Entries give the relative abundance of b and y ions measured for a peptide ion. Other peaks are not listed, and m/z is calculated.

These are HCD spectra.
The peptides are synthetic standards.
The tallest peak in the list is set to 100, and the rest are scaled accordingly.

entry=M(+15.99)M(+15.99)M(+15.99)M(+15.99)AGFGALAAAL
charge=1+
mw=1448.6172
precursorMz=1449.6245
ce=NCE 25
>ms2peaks
(295.078; 7) = b2
(442.113; 12) = b3
(589.149; 26) = b4
(660.186; 64) = b5
(717.207; 34) = b6
(733.424; 5) = y8
(790.446; 17) = y9
(861.483; 8) = y10
(864.276; 80) = b7
(921.297; 32) = b8
(992.334; 76) = b9
(1008.518; 9) = y11
(1105.418; 100) = b10
(1155.554; 16) = y12
(1176.456; 99) = b11
(1247.493; 93) = b12
(1318.530; 62) = b13

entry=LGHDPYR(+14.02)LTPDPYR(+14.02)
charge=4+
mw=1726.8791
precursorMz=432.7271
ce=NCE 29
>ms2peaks
(189.135; 16) = y1
(212.103; 7) = b4++
(225.129; 26) = y3++
(308.172; 10) = b3
(322.843; 2) = b8+++
(331.169; 2) = y5++
(352.198; 25) = y2
(356.526; 6) = b9+++
(423.199; 16) = b4
(427.219; 16) = b7++
(449.251; 100) = y3
(483.761; 13) = b8++
(534.285; 64) = b9++
(538.939; 2) = y13+++
(564.278; 4) = y4
(640.325; 6) = b11++
(653.351; 4) = y10++
(661.330; 2) = y5
(853.432; 1) = b7

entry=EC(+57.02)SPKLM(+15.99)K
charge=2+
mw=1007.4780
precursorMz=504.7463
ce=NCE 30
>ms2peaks
(147.113; 34) = y1
(290.081; 42) = b2
(294.148; 28) = y2
(360.210; 25) = y6++
(407.232; 13) = y3
(440.225; 57) = y7++
(632.380; 82) = y5
(719.412; 100) = y6
(862.380; 12) = b7

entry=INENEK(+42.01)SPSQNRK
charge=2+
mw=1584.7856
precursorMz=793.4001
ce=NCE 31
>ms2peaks
(228.134; 23) = b2
(303.214; 5) = y2
(357.177; 13) = b3
(417.257; 10) = y3
(471.220; 6) = b4
(493.773; 2) = y8++
(545.315; 3) = y4
(558.294; 2) = y9++
(600.262; 13) = b5
(615.315; 24) = y10++
(632.347; 8) = y5
(679.837; 29) = y11++
(729.400; 100) = y6
(736.858; 44) = y12++
(770.368; 8) = b6
(816.432; 88) = y7
(857.400; 2) = b7
(986.538; 48) = y8
(1115.580; 24) = y9
(1229.623; 23) = y10
(1358.666; 17) = y11
(1472.709; 2) = y12

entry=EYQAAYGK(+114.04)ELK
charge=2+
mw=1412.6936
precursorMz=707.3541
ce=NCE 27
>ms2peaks
(147.113; 9) = y1
(260.197; 6) = y2
(293.113; 10) = b2
(389.239; 6) = y3
(421.172; 24) = b3
(426.235; 2) = y6++
(461.753; 1) = y7++
(492.209; 11) = b4
(497.272; 1) = y8++
(561.301; 11) = y9++
(563.246; 13) = b5
(631.377; 8) = y4
(642.833; 5) = y10++
(688.399; 68) = y5
(726.309; 4) = b6
(851.462; 95) = y6
(922.499; 86) = y7
(993.536; 100) = y8
(1025.469; 1) = b8
(1121.595; 25) = y9
(1154.511; 2) = b9
(1267.595; 3) = b10

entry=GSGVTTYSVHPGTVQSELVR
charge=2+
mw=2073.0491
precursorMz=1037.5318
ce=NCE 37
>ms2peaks
(175.119; 8) = y1
(274.187; 1) = y2
(301.151; 4) = b4
(387.271; 5) = y3
(402.198; 3) = b5
(503.246; 3) = b6
(516.314; 1) = y4
(543.301; 4) = y10++
(603.346; 6) = y5
(611.831; 3) = y11++
(666.309; 1) = b7
(731.405; 5) = y6
(753.341; 1) = b8
(786.412; 2) = y14++
(830.473; 3) = y7
(887.460; 2) = y16++
(931.521; 3) = y8
(988.542; 10) = y9
(1085.595; 100) = y10
(1222.654; 30) = y11
(1321.722; 8) = y12
(1408.754; 14) = y13
(1571.818; 6) = y14
(1672.865; 3) = y15
(1773.913; 3) = y16

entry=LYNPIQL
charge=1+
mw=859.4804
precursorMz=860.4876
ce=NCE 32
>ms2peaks
(260.160; 74) = y2
(277.155; 38) = b2
(373.245; 10) = y3
(391.198; 71) = b3
(470.297; 100) = y4
(488.250; 39) = b4
(601.334; 11) = b5
(729.393; 8) = b6

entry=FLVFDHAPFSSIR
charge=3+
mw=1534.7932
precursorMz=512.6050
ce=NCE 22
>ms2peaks
(261.160; 23) = b2
(353.698; 6) = y6++
(360.228; 3) = b3
(380.195; 1) = b6++
(415.713; 3) = b7++
(457.746; 3) = y8++
(462.267; 2) = y4
(515.259; 4) = y9++
(588.793; 23) = y10++
(638.328; 100) = y11++
(694.870; 12) = y12++
(706.388; 9) = y6
(777.425; 2) = y7
(830.420; 1) = b7

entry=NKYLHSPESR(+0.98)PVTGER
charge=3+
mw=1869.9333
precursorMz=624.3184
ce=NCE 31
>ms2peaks
(136.074; 3) = Y immonium
(175.119; 4) = y1
(243.145; 6) = b2
(328.679; 3) = b5++
(329.680; 36) = y6++
(361.183; 4) = y3
(372.195; 3) = b6++
(406.208; 5) = b3
(462.231; 19) = y4
(485.243; 5) = b8++
(519.293; 4) = b4
(528.759; 4) = b9++
(561.299; 9) = y5
(564.786; 4) = y10++
(607.302; 4) = b10++
(608.302; 1) = y11++
(655.828; 3) = b11++
(656.352; 10) = b5
(658.352; 100) = y6
(676.831; 2) = y12++
(743.383; 11) = b6
(784.397; 2) = b14++
(814.905; 3) = y14++
(902.469; 3) = y8
(969.479; 4) = b8
(1056.511; 3) = b9
(1128.564; 3) = y10
(1215.596; 1) = y11

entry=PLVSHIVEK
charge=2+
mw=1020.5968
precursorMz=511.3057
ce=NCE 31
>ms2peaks
(147.113; 19) = y1
(211.144; 79) = b2
(267.655; 2) = b5++
(276.155; 17) = y2
(310.213; 11) = b3
(313.187; 2) = y5++
(356.703; 4) = y6++
(373.732; 3) = b7++
(375.224; 16) = y3
(397.245; 4) = b4
(406.237; 7) = y7++
(438.253; 8) = b8++
(462.779; 14) = y8++
(488.308; 12) = y4
(534.303; 19) = b5
(625.367; 15) = y5
(647.388; 14) = b6
(712.399; 60) = y6
(746.456; 11) = b7
(811.467; 100) = y7
(875.499; 7) = b8
(924.551; 38) = y8

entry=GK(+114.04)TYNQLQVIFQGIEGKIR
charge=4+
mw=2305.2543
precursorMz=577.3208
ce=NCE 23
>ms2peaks
(300.167; 5) = b2
(339.664; 3) = b5++
(387.564; 3) = y10+++
(401.214; 2) = b3
(403.693; 15) = b6++
(420.587; 2) = y11+++
(450.767; 3) = y8++
(460.235; 15) = b7++
(463.273; 6) = y12+++
(500.968; 6) = y13+++
(524.301; 18) = y9++
(543.654; 2) = y14+++
(564.278; 3) = b4
(573.799; 8) = b9++
(580.843; 44) = y10++
(581.669; 2) = y15+++
(602.362; 1) = y5
(630.377; 61) = y11++
(636.023; 1) = y16+++
(669.706; 4) = y17+++
(678.321; 3) = b5
(694.406; 100) = y12++
(750.948; 17) = y13++
(772.468; 2) = y7
(806.379; 18) = b6
(814.978; 1) = y14++
(919.463; 5) = b7
(1047.522; 3) = b8

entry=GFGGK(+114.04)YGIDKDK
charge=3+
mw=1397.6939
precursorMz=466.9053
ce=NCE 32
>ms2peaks
(147.113; 11) = y1
(205.097; 19) = b2
(253.134; 1) = y4++
(262.140; 16) = y2
(309.676; 1) = y5++
(338.187; 2) = y6++
(390.235; 21) = y3
(419.719; 2) = y7++
(505.262; 30) = y4
(540.788; 43) = y8++
(561.278; 2) = b5
(569.299; 52) = y9++
(597.809; 100) = y10++
(618.346; 9) = y5
(671.344; 2) = y11++
(675.367; 50) = y6
(724.341; 2) = b6
(781.363; 2) = b7
(838.430; 46) = y7
(1080.568; 2) = y8